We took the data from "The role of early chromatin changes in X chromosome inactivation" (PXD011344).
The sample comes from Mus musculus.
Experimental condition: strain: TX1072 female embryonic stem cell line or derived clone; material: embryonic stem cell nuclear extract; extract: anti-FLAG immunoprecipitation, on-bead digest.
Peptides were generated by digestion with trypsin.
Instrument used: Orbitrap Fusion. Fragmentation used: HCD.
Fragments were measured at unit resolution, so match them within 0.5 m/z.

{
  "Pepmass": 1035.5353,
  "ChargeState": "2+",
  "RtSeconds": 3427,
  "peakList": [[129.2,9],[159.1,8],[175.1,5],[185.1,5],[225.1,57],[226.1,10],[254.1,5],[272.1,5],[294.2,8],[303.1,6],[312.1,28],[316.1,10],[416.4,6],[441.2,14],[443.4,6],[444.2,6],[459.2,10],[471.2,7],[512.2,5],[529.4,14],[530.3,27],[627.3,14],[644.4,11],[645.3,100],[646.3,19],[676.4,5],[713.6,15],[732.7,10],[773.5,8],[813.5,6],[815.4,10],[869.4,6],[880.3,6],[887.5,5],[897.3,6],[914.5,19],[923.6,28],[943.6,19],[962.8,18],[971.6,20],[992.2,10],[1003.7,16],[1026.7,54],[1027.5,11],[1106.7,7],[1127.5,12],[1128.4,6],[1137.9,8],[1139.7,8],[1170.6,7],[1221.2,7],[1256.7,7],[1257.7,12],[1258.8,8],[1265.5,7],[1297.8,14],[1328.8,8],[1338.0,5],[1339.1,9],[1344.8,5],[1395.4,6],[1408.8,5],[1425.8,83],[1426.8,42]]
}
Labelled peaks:
303.1  y2 +RK
416.4  y3 +I
529.4  y4 +I
644.4  y5 +D
773.5  y6 +E
943.6  y8 +GL
1170.6  y10 +NL
1257.7  y11 +S
1328.8  y12 +A
1425.8  y13 +P
713.6  y13^2
923.6  y17^2
992.2  y18^2 +H
225.1  b2 +SH
312.1  b3 +S
459.2  b4 +F
530.3  b5 +A
645.3  b6 +D
813.5  b8 +PA
1127.5  b11 +SNL
962.8  b18^2
129.2  y1-H2O
914.5  y17-H2O^2
294.2  b3-H2O
441.2  b4-H2O
512.2  b5-H2O
627.3  b6-H2O
1026.7  precursor-H2O^2
646.3  b6 iso1
1128.4  b11 iso1
1258.8  y11 iso1
1426.8  y13 iso1
Proposed sequence: SHSFADPASNLGLEDIIRK
Match probability: 99%
Modified residues: none | Monoisotopic mass: 2069.0542 Da | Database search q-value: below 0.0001 | Protein match: Nuclear receptor corepressor 1 (Ncor1, Q60974) | Location: 2265-2283 | Neutral mass: 2069.056 Da | Order not shown by the fragments: N10-L11, G12-L13